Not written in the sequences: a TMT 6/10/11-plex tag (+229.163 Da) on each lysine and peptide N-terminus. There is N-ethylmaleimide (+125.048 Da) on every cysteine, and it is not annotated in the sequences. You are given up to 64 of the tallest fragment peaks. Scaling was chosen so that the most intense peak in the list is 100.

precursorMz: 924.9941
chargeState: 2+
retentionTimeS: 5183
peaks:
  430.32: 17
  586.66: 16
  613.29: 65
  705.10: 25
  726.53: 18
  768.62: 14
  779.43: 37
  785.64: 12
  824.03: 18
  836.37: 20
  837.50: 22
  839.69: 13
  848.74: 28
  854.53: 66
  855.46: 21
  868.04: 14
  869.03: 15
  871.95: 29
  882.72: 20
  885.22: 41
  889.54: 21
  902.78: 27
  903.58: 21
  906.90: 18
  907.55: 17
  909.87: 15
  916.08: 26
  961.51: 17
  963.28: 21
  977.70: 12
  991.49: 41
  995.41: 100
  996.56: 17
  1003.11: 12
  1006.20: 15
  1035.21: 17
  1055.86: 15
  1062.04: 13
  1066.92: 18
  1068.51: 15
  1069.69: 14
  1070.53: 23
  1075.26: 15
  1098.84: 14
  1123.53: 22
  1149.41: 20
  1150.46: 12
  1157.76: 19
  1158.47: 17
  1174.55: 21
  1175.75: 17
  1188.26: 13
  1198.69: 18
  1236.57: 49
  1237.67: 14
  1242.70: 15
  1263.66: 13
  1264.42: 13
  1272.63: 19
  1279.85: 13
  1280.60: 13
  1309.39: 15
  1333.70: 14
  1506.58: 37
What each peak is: 613.29 is y5, 726.53 is y6 +L, 854.53 is y7 +Q, 1070.53 is y9 +TD, 1272.63 is y11 +SD, 1506.58 is y13 +SF, 430.32 is b2 +IS, 779.43 is b5 +FSD, 995.41 is b7 +TD, 1123.53 is b8 +Q, 1236.57 is b9 +L, 1333.70 is b10 +P, 916.08 is precursor-H2O++, 855.46 is y7 M+1, 996.56 is b7 M+1, 1237.67 is b9 M+1
Peptide call: ISFSDTDQLPPPFR - secure
Mods: only the fixed ones
Monoisotopic mass: 1847.9621 Da
Protein match: Vacuolar protein sorting 13D (Vps13d, B1ART2)
Protein positions: 3506-3519
Measured neutral mass: 1847.974 Da

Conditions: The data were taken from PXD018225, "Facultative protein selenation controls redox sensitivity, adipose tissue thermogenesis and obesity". The sample material stems from Mus musculus. The proteins had been digested by trypsin. Precursors were fragmented using CID; instrument: LTQ Orbitrap Velos. The fragment scans are low resolution (about ±0.5 m/z).